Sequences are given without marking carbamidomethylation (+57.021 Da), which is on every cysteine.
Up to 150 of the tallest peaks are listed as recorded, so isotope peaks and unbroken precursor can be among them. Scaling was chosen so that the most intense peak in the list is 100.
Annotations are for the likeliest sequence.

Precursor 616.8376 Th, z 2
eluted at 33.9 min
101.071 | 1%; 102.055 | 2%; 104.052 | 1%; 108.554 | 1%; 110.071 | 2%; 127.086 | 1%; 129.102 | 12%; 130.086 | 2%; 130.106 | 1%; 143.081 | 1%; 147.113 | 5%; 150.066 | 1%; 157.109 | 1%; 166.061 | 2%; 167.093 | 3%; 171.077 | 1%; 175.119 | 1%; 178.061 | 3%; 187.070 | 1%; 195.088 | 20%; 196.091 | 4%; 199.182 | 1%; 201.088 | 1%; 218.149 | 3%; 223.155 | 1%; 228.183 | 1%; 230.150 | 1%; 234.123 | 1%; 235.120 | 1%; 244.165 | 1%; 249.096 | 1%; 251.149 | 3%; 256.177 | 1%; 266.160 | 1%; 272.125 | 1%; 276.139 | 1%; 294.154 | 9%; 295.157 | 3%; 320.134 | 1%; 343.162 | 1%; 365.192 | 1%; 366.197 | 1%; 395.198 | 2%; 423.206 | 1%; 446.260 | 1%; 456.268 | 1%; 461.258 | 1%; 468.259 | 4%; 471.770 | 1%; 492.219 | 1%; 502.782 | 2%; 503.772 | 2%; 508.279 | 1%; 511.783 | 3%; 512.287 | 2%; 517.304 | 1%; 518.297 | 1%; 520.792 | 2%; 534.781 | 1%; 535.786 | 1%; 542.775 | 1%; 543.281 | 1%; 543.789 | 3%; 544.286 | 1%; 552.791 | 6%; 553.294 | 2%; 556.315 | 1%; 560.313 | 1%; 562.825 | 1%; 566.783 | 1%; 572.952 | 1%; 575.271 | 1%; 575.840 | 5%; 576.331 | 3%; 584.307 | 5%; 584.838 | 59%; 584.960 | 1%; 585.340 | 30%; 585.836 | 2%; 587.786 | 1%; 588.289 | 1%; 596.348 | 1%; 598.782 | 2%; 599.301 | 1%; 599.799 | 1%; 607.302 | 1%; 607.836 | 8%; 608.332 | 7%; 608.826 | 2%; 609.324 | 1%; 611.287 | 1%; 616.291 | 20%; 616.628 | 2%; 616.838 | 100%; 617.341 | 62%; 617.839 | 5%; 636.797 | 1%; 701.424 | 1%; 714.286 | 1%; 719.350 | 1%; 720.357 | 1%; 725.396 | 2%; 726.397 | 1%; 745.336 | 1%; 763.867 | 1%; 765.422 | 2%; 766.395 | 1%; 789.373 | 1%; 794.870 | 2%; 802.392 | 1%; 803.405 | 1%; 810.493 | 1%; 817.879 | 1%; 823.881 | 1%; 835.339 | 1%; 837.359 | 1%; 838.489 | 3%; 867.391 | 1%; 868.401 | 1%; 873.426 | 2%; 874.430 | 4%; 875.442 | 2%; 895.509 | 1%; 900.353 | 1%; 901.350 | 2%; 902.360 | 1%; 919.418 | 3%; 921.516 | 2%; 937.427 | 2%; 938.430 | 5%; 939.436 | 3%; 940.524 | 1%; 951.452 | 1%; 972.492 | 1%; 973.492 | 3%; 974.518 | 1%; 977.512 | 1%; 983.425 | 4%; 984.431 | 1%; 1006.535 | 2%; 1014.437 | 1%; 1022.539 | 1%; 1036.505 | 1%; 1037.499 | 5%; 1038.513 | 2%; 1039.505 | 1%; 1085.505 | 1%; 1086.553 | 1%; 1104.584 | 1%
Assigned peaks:
102.055  immonium E
104.052  immonium M
129.102  y1-18
130.086  y1-17
130.106  y1-18 13C
147.113  y1
228.183  a2
230.150  y2-64
256.177  b2
276.139  y2-18
294.154  y2
295.157  y2 13C
395.198  y3
461.258  b8-18(2+)
468.259  b4
508.279  y4
534.781  b9-18(2+)
543.789  b9(2+)
544.286  b9(2+) 13C
584.838  prec-64(2+)
585.340  prec-64(2+) 13C
585.836  prec-64(2+) 13C2
596.348  b5
607.836  prec-18(2+)
616.838  prec(2+)
617.341  prec(2+) 13C
617.839  prec(2+) 13C2
701.424  y6-64
725.396  b6
726.397  b6 13C
765.422  y6
838.489  b7
921.516  b8-18
977.512  y8
1086.553  b9
Ranking: {"RVPDKELTM[+15.9949]K": 0.99}
Mods: oxidation on M9 | Intensity explained: 61% | Bond coverage: 7 of 9 | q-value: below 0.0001
Probable second peptide in the scan: GHVAM[+15.9949]SDGEIAK, charge 2, m/z 615.79; its peaks: b2 195.088, y2 218.149, b4 365.192, y5 517.304, b7 714.286, b9 900.353, y9 937.427, y10 1036.505

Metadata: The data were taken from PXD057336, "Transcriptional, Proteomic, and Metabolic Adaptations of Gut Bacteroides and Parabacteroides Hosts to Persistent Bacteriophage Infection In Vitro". The protein sample was treated with trypsin for digestion. Instrument: Orbitrap Exploris 480, HCD.